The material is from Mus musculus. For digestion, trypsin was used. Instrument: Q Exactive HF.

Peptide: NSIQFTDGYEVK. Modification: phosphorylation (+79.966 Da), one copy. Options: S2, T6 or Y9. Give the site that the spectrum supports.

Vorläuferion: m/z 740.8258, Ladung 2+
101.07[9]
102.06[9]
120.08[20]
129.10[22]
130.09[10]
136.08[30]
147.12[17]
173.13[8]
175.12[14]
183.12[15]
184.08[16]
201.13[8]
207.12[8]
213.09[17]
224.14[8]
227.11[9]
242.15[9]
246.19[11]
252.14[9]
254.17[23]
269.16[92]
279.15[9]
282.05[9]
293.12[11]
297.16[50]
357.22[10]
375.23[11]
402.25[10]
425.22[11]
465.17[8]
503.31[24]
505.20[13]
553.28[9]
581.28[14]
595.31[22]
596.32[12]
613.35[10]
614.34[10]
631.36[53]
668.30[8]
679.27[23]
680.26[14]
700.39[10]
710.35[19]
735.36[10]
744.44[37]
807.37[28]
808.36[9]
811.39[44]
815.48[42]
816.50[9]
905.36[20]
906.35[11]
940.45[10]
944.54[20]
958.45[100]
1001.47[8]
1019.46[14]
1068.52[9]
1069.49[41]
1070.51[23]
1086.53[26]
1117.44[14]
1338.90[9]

The evidence from y(7) at 811.39, y(8) at 958.45 and y(9) at 1086.53 fits S2 and not T6. y(7) at 811.39, y(8) at 958.45 and y(9) at 1086.53 can be explained by S2 but not by Y9. The modification sits at S2, so the peptide is NS[Phospho]IQFTDGYEVK.

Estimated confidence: 99%
Annotated peaks: 958.45 is y(8), 297.16 is b(3)-H3PO4, 811.39 is y(7), 1069.49 is y(9)-NH3, 136.08 is imm(Y), 1086.53 is y(9), 595.31 is y(5), 129.10 is y(1)-H2O, 120.08 is imm(F), 710.35 is y(6), 147.12 is y(1), 184.08 is b(2)-H3PO4, 375.23 is y(3), 425.22 is b(4)-H3PO4, 246.19 is y(2), 940.45 is y(8)-H2O, 357.22 is y(3)-H2O, 130.09 is y(1)-NH3, 101.07 is imm(Q), 282.05 is b(2), 102.06 is imm(E), 1068.52 is y(9)-H2O, 465.17 is int. DGYE